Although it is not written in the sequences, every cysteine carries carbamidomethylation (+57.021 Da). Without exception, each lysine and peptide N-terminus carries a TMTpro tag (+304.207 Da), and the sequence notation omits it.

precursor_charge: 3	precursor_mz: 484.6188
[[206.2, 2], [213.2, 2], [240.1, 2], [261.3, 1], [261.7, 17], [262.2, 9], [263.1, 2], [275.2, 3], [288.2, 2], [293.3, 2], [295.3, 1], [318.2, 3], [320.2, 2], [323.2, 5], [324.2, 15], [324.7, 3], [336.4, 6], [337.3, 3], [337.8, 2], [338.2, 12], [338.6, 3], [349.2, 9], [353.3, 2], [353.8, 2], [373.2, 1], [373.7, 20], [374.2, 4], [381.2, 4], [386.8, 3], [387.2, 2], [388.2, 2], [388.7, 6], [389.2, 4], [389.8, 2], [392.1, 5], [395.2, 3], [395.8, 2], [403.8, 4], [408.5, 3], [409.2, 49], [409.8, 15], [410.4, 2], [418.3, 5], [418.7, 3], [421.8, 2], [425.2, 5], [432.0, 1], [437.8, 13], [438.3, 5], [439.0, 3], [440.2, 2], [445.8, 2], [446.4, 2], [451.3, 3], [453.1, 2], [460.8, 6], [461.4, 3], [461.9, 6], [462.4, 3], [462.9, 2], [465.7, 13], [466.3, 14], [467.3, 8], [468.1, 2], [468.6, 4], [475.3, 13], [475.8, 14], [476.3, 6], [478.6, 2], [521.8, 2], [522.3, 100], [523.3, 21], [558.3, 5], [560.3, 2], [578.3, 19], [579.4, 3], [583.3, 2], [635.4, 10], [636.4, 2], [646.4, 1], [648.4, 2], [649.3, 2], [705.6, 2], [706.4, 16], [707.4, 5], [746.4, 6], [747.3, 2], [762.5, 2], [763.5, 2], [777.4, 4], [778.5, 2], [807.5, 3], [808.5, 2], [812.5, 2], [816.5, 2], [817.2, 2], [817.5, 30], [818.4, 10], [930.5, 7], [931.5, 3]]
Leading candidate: SWPAAIPHLR
Estimated probability: 0.99
Theoretical neutral mass: 1450.8370 Da
Error: -1.6 ppm
Explained intensity: 58%
Backbone bonds with an ion: 7 of 9
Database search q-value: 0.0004
Protein match: Metal-response element-binding transcription factor 2 (MTF2, Q9Y483)
Species: Homo sapiens
Precursor neutral mass: 1450.835 Da
Order taken from the database: S1-W2, L9-R10
Explained peaks:
ion	m/z
y2	288.2
y3	425.2
y4	522.3
y4++	261.7
y5	635.4
y5++	318.2
y6	706.4
y6++	353.8
y7	777.4
y7++	389.2
y8++	437.8
b2	578.3
b3++	338.2
b4	746.4
b4++	373.7
b5	817.5
b5++	409.2
b6	930.5
b6++	465.7
y4 isotope	523.3
b2 isotope	579.4
y5 isotope	636.4
y6 isotope	707.4
b4 isotope	747.3
y7 isotope	778.5
b5 isotope	818.4
b6 isotope	931.5

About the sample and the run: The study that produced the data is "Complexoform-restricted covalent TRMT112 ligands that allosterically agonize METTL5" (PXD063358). The origin of the sample is Homo sapiens. Sample details: strain: Ramos; material: cells; extract: streptavidin enrichment of probe-labelled proteins (protein-directed ABPP); method: TMT multiplex, MS3, Orbitrap; multiplexed conditions: DMSO or competitors FWG-1A, FWG-1B, FWG-2A, FWG-2B (50 µM, 3 h) followed by alkyne probes FWG-3A, FWG-3B, FWG-4A, FWG-4B (10 µM, 1 h); fraction: 01. Proteolysis was carried out with trypsin. Fragmentation used: CID. MS2 resolution: low (0.5 m/z tolerance).